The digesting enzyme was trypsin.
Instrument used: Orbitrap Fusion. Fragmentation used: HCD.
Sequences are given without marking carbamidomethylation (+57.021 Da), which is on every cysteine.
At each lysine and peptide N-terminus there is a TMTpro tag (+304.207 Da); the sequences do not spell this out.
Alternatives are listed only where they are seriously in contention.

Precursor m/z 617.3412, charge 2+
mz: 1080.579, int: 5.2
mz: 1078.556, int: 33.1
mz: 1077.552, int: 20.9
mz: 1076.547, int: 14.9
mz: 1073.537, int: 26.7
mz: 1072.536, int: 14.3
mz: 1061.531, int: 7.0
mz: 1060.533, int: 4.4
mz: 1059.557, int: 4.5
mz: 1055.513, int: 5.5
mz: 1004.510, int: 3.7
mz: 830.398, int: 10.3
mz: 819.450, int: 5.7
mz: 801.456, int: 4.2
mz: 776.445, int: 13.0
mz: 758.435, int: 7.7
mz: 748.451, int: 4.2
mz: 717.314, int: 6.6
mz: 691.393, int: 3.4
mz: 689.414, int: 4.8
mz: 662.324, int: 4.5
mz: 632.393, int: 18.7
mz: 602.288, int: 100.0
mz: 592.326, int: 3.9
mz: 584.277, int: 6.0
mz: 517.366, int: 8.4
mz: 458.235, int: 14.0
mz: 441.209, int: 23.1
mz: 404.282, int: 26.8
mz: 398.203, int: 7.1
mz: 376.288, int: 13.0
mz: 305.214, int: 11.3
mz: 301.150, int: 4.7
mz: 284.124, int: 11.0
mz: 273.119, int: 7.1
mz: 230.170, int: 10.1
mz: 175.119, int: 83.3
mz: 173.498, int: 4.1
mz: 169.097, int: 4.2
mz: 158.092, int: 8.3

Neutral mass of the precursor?
Taking the proton mass 1.00728 off the m/z and then multiplying by 2 gives 1232.668 Da.

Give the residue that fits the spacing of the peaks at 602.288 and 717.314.
The residue mass of aspartate (D) is 115.027, which matches the gap of 115.026.

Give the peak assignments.
158.092,y1-NH3
169.097,int PA
175.119,y1
273.119,y2-NH3
284.124,int PAD
305.214,cleaved tag
376.288,a1
404.282,b1
441.209,y4-NH3
458.235,y4
517.366,b2
584.277,y6-H2O
602.288,y6
632.393,b3
689.414,b4
717.314,y7
748.451,a5
758.435,b5-H2O
776.445,b5
830.398,y8
1059.557,b8

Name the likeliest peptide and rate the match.
VIDGSPADR
Certainty: firm
Other candidates: none close
Looks chimeric with: ETGVQIAGR [z=2] - b3 592.326, b4 691.393, y8 801.456, b5 819.450